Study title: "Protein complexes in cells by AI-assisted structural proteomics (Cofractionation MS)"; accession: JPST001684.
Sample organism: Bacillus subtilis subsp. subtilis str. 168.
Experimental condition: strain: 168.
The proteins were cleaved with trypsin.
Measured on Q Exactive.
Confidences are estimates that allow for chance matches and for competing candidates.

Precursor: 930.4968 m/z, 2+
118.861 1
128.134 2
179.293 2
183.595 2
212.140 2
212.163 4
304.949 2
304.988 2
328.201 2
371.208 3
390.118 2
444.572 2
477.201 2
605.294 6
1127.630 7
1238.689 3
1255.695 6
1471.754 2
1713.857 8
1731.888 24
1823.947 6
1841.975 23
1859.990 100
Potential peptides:
- KPYTDQPEIKREEVK (high, 90%)
Molecular formula: C82H134N22O27
Calculated mass: 1858.9789 Da
Precursor error: +0.1 ppm
Share of listed intensity explained: 28%
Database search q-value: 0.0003
From protein: Uncharacterized zinc protease YmfH (ymfH, O31766)
Residues: 225-239
Taxon: Bacillus subtilis
Neutral mass: 1858.979 Da
Residues whose order the peaks leave open: P2-Y3, T4-D5, P7-V14
Identified fragments:
371.21  b3-H2O
605.29  b5
1127.63  y9
1238.69  y10-NH3
1255.70  y10
1471.75  y12
1713.86  b14
1731.89  y14